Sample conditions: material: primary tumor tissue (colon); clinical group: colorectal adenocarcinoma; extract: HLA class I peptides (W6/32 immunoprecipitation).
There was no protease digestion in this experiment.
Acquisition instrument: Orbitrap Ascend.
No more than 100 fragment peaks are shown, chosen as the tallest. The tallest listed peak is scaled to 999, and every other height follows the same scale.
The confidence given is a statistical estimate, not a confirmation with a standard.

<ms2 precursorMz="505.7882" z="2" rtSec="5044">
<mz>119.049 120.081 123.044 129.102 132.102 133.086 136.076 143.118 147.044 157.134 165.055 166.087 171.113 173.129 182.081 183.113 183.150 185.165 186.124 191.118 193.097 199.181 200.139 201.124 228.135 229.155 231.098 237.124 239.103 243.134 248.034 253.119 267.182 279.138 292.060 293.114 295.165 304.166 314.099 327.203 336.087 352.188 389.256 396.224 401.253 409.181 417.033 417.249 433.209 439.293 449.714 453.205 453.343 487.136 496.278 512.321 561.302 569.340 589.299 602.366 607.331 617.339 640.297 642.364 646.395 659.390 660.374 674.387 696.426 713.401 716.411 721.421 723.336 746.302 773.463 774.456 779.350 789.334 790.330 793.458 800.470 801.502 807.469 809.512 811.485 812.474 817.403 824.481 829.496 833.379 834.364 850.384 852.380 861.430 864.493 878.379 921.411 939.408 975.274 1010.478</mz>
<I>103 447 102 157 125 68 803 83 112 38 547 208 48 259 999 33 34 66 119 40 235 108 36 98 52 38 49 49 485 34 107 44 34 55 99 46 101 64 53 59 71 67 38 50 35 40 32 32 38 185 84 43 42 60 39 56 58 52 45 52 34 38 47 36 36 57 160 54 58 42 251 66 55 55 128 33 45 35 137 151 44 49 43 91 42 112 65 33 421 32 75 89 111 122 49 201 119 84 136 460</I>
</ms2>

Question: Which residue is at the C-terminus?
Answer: Tyrosine, Y.

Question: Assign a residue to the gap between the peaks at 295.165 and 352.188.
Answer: Subtraction gives 57.023, which matches the residue mass of glycine (G) (57.021).

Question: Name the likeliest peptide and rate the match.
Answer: GKVQVFGLY, probability 98%

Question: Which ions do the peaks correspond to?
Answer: {"y1": 182.081, "y2": 295.165, "y3": 352.188, "b2": 186.124, "b5": 512.321, "b6": 659.390, "b7": 716.411, "b8": 829.496, "b3-18": 267.182, "b4-17": 396.224, "b6-17": 642.364, "b8-18": 811.485, "b8-17": 812.474, "a8": 801.502, "internal VFG": 304.166, "internal VQV": 327.203, "internal VFGL": 417.249, "F immonium": 120.081, "Y immonium": 136.076}

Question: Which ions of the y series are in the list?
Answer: y1, y2 and y3.

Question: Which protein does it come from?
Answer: Vacuolar protein sorting-associated protein 41 homolog (VPS41, P49754), residues 106 to 114.